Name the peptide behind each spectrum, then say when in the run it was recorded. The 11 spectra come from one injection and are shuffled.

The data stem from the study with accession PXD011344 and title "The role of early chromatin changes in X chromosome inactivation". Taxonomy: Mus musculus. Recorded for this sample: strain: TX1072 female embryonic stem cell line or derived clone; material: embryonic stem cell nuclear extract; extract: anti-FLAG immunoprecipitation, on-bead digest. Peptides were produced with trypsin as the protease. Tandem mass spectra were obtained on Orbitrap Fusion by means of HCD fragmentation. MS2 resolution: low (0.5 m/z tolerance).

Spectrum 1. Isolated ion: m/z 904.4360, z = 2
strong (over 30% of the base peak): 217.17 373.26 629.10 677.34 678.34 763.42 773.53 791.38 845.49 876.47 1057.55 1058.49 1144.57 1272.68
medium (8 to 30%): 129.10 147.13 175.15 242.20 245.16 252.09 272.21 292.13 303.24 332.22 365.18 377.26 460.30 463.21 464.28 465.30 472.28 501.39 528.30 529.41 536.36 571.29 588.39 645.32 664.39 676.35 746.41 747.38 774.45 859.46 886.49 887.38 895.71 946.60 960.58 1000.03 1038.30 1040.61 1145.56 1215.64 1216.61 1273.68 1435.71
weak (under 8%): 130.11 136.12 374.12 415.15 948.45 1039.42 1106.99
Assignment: MIQYGASPDGTVQQGQK [almost certain]
Matched peaks:
y1-H2O: 129.10
Imm-Y: 136.12
y1: 147.13
a2: 217.17
b2: 245.16
y3: 332.22
b3: 373.26
b3 M+1: 374.12
y4: 460.30
y10++: 529.41
b4: 536.36
y5-NH3: 571.29
y5: 588.39
b6: 664.39
y15-H2O++: 773.53
y8: 845.49
precursor-H2O++: 895.71
y9: 960.58
y10-NH3: 1040.61
y10: 1057.55
y10 M+1: 1058.49
y11: 1144.57
y11 M+1: 1145.56
y12: 1215.64
y12 M+1: 1216.61
y13: 1272.68
y13 M+1: 1273.68
y14: 1435.71
Elution time: 26.2 minutes

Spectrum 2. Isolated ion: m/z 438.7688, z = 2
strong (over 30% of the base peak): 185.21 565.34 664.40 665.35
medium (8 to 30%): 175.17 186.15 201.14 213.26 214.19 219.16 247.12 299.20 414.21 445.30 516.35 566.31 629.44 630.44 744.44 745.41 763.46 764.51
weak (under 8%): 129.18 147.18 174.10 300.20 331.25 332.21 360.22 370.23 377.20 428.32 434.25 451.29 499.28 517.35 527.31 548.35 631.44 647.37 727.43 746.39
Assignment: LVFRDVK [highly likely]
Matched peaks:
y1-H2O: 129.18
y1: 147.18
a2: 185.21
b2: 213.26
b3: 360.22
b4: 516.35
y5-NH3: 647.37
y5: 664.40
y5 M+1: 665.35
y6: 763.46
Elution time: 35.5 minutes

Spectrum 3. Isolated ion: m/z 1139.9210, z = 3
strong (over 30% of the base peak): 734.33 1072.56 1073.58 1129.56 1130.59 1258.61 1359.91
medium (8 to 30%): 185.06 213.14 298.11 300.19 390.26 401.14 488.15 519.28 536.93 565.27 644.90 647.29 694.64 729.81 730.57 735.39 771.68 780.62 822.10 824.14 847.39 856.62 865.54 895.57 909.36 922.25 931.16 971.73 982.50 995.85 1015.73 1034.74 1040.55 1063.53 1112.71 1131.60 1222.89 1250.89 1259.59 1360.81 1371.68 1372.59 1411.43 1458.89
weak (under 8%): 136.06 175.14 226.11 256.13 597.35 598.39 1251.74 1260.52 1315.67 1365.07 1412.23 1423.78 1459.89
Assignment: VLSPAECPQLRPPGAAVATTSLEGPQLSQESQR [almost certain]
Matched peaks:
y1: 175.14
b2: 213.14
b3: 300.19
y3: 390.26
y4: 519.28
y9++: 536.93
y10++: 565.27
b6: 597.35
y5: 647.29
y13++: 729.81
y6: 734.33
y6 M+1: 735.39
y14++: 780.62
y7: 847.39
b20-H2O++: 971.73
y20++ or b21-NH3++: 1015.73
y30+++: 1040.55
y9: 1072.56
y9 M+1: 1073.58
y22++: 1112.71
y10: 1129.56
y10 M+1: 1130.59
y11: 1258.61
y11 M+1: 1259.59
y26++: 1359.91
y12: 1371.68
y27++: 1411.43
Elution time: 68.6 minutes

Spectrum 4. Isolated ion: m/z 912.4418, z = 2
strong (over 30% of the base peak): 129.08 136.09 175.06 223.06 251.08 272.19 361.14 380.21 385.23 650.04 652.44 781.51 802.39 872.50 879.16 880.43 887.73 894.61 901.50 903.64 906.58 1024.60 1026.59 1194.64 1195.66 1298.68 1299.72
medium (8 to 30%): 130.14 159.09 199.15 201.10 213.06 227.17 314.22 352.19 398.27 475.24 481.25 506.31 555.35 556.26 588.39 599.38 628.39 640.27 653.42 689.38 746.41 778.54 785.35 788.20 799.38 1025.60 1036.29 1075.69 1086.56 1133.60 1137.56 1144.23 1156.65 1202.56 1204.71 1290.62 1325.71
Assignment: SYTM[+15.9949]MGLNEEPGIIPR [highly likely] / SYTMM[+15.9949]GLNEEPGIIPR [less likely]
Matched peaks (best match):
Imm-Y: 136.09
y1: 175.06
a2: 223.06
b2: 251.08
y2: 272.19
b3: 352.19
y3: 385.23
b4-H2O or y4-NH3: 481.25
y5: 555.35
y6: 652.44
y6 M+1: 653.42
y14-H2O++: 778.54
y7: 781.51
precursor-H2O++: 903.64
y9: 1024.60
y9 M+1: 1025.60
y10: 1137.56
y11: 1194.64
y11 M+1: 1195.66
y12: 1325.71
Elution time: 62.4 minutes

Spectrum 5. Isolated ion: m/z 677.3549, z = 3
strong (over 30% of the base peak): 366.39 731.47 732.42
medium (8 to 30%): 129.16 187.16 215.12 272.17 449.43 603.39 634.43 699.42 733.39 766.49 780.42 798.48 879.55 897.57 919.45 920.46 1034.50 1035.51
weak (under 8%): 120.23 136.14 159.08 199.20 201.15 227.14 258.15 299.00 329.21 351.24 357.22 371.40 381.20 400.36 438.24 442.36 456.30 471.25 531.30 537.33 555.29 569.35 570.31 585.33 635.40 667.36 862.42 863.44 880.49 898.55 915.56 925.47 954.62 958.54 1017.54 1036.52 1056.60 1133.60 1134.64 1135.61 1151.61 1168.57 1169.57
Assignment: ITINPGCVVVDGMPPGVSFK [almost certain]
Matched peaks:
Imm-F: 120.23
y1-H2O: 129.16
a2: 187.16
b2: 215.12
y7++: 366.39
y3: 381.20
b4: 442.36
b9++: 449.43
y5: 537.33
y6: 634.43
y6 M+1: 635.40
b7: 699.42
y7: 731.47
y7 M+1: 732.42
b8-H2O: 780.42
b8: 798.48
y8: 862.42
y8 M+1: 863.44
b9-H2O: 879.55
b9: 897.57
b9 M+1: 898.55
y9: 919.45
y9 M+1: 920.46
y10-NH3: 1017.54
y10: 1034.50
y10 M+1: 1035.51
y11: 1133.60
y11 M+1: 1134.64
b12-NH3: 1151.61
b12: 1168.57
b12 M+1: 1169.57
Elution time: 91.0 minutes

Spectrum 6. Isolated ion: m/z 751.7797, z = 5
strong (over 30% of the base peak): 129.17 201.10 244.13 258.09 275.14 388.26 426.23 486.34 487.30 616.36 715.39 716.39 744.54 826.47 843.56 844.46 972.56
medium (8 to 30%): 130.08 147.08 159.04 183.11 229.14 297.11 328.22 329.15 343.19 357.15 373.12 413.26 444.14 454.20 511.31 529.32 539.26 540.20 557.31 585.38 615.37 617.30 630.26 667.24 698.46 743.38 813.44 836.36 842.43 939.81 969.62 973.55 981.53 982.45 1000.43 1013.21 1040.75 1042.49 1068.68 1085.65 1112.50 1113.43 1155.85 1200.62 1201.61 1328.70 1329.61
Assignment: EANELQQWITEKEAALTNEEVGADLEQVEVLQK [almost certain]
Matched peaks:
y1-H2O: 129.17
y1: 147.08
Imm-W: 159.04
b2-H2O: 183.11
b2: 201.10
y4++: 244.13
y2: 275.14
b3-H2O: 297.11
y3: 388.26
b4-H2O: 426.23
b4: 444.14
y4: 487.30
b5-H2O: 539.26
b5: 557.31
y5: 616.36
y5 M+1: 617.30
b6-H2O: 667.24
y6-NH3: 698.46
y6: 715.39
y6 M+1: 716.39
b7: 813.44
y7-NH3: 826.47
b14++: 836.36
y7: 843.56
y7 M+1: 844.46
b17-H2O++: 969.62
y8: 972.56
y8 M+1: 973.55
b8-H2O or y26+++: 981.53
b8-NH3: 982.45
y9-NH3: 1068.68
y9: 1085.65
b9: 1112.50
b9 M+1: 1113.43
y10: 1200.62
y10 M+1: 1201.61
y12: 1328.70
y12 M+1: 1329.61
Elution time: 102.9 minutes

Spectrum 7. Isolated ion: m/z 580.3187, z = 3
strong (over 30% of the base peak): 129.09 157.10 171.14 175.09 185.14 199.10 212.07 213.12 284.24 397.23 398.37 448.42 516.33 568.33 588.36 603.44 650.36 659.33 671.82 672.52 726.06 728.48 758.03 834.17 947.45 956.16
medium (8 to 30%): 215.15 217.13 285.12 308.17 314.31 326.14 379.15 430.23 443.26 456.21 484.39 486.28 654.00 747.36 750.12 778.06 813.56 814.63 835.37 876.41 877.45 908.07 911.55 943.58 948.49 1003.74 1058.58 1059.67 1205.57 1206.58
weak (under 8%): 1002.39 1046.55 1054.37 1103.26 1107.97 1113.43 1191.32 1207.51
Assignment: LAVIHFFDHASAALAR [almost certain]
Matched peaks:
a2 or y1-H2O: 157.10
y1: 175.09
b2: 185.14
b3: 284.24
b4: 397.23
y4: 430.23
y12+++: 448.42
y9++: 456.21
y13+++: 486.28
b5-H2O: 516.33
y6: 588.36
y11++: 603.44
y7: 659.33
y12++: 671.82
y13++: 728.48
b14++: 747.36
y14++: 778.06
y15++: 813.56
y9: 911.55
b8: 943.58
y10: 1058.58
y10 M+1: 1059.67
y11: 1205.57
y11 M+1: 1206.58
Elution time: 59.0 minutes

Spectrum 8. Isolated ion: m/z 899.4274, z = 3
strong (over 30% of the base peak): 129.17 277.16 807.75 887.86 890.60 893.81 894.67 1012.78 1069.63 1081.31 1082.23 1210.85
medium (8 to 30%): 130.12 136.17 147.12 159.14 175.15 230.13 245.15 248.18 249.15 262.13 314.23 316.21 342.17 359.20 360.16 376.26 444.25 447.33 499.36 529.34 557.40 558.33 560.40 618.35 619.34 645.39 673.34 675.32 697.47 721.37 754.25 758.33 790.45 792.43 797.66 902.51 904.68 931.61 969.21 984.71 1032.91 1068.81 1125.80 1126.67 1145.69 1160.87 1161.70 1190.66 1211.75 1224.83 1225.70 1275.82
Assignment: FEMQHSEGYRQISALEDDLAQTK [almost certain]
Matched peaks:
y1-H2O: 129.17
Imm-Y: 136.17
y1: 147.12
y2-H2O: 230.13
y2: 248.18
a2: 249.15
b2: 277.16
y3-NH3: 359.20
y3: 376.26
y4: 447.33
y5: 560.40
b5: 673.34
y6: 675.32
b11++: 697.47
y19+++: 721.37
b12++: 754.25
y7: 790.45
b13++: 797.66
y21+++: 807.75
precursor-H2O+++: 893.81
y8-NH3: 902.51
y16++: 904.68
y17++: 969.21
y18++: 1012.78
y19++: 1081.31
b19++: 1125.80
y11: 1190.66
y21++: 1210.85
b22++: 1275.82
Elution time: 56.5 minutes

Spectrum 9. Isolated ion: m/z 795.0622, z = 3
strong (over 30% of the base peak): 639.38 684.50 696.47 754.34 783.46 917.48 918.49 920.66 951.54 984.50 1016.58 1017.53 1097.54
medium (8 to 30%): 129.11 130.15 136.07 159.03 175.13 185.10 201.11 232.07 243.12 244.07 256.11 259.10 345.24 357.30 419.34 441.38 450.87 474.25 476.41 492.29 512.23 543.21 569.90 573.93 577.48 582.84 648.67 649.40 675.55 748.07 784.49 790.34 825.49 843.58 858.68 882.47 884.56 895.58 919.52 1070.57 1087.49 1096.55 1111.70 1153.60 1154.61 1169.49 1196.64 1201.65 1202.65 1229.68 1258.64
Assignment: APREELSPASSGNAVYDFFIGR [almost certain]
Matched peaks:
Imm-Y: 136.07
y1: 175.13
y2: 232.07
y3: 345.24
b9++: 476.41
y4: 492.29
b12-H2O++: 582.84
y5: 639.38
b14-H2O++: 675.55
b14++: 684.50
b6: 696.47
y6: 754.34
b7: 783.46
b7 M+1: 784.49
y7: 917.48
y7 M+1: 918.49
b9: 951.54
y8: 1016.58
y8 M+1: 1017.53
y9-NH3: 1070.57
y9: 1087.49
y10: 1201.65
y11: 1258.64
Elution time: 75.7 minutes

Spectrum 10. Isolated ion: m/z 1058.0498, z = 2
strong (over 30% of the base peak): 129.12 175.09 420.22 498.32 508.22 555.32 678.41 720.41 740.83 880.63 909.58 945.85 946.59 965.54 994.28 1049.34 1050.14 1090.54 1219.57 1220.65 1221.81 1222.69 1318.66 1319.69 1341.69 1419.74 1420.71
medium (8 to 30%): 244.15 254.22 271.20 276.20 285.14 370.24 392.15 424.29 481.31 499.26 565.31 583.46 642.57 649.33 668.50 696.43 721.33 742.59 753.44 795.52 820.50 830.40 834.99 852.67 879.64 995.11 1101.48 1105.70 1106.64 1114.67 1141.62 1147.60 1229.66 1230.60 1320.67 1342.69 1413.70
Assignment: GAGIGGLGITVEGPSESKINCR [almost certain]
Matched peaks:
b2: 129.12
y1: 175.09
a4: 271.20
y3: 392.15
a7: 498.32
b7-H2O: 508.22
a8: 555.32
b8-H2O: 565.31
b8: 583.46
a9: 668.50
b9-H2O: 678.41
b9: 696.43
y6: 720.41
y6 M+1: 721.33
y15++: 795.52
y17++: 880.63
y19++: 965.54
y20++: 994.28
precursor-H2O++: 1049.34
y10: 1090.54
y11: 1219.57
y11 M+1: 1220.65
y12: 1318.66
y12 M+1: 1319.69
y13: 1419.74
y13 M+1: 1420.71
Elution time: 52.3 minutes

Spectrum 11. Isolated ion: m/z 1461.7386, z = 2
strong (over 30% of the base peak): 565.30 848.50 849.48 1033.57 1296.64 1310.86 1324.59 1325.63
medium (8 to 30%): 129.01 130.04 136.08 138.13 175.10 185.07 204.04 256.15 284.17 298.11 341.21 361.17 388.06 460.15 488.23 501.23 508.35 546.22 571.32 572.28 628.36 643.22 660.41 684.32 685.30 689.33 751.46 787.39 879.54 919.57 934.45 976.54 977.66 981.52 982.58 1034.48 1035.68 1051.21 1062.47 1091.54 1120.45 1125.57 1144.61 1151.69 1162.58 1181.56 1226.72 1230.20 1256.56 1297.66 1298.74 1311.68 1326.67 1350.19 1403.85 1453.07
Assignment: [+42.0106]-MESRPGSFQYVPVQLQGGAPWGFTLK [almost certain]
Matched peaks:
y1-H2O: 129.01
Imm-Y: 136.08
y3: 361.17
y4: 508.35
b4: 546.22
y5: 565.30
b5: 643.22
y6: 751.46
b7: 787.39
y7: 848.50
y7 M+1: 849.48
y8: 919.57
b8: 934.45
y9: 976.54
y10: 1033.57
b9: 1062.47
y11-NH3: 1144.61
a11: 1296.64
y24++: 1310.86
b11: 1324.59
b11 M+1: 1325.63
Elution time: 107.1 minutes